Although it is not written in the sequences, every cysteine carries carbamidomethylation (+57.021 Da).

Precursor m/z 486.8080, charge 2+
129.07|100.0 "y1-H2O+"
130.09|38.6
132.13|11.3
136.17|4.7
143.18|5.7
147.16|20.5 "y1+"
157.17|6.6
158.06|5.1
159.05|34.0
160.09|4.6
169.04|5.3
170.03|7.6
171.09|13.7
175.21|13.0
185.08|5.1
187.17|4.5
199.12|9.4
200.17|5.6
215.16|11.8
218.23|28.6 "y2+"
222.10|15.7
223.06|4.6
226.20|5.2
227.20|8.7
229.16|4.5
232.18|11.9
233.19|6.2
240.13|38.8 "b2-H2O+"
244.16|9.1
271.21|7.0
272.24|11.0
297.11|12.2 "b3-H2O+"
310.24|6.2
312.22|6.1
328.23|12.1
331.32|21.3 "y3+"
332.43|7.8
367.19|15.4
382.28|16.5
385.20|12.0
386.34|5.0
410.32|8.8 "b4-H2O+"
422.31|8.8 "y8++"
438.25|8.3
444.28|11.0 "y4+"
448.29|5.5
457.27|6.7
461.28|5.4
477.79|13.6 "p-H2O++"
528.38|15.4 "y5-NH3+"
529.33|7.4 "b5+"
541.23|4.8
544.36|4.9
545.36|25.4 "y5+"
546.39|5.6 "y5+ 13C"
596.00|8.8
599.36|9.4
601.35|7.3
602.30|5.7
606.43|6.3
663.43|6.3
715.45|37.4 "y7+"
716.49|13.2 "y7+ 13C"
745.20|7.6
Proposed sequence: EKGITILAK - secure, 99%
Modifications: none
Theoretical neutral mass: 971.6015 Da
From protein: Large ribosomal subunit assembly factor BipA (typA, I7G6X1)

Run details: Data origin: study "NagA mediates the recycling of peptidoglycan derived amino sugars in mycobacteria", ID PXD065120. Derived from Mycolicibacterium smegmatis. Conditions of this sample: material: whole cells; medium: Middlebrook 7H9; time: mid-exponential phase (OD600 0.8); genotype: wild type. The sample was digested using trypsin. Measured on Orbitrap Fusion. Fragment masses are of low resolution, good to about 0.5 m/z.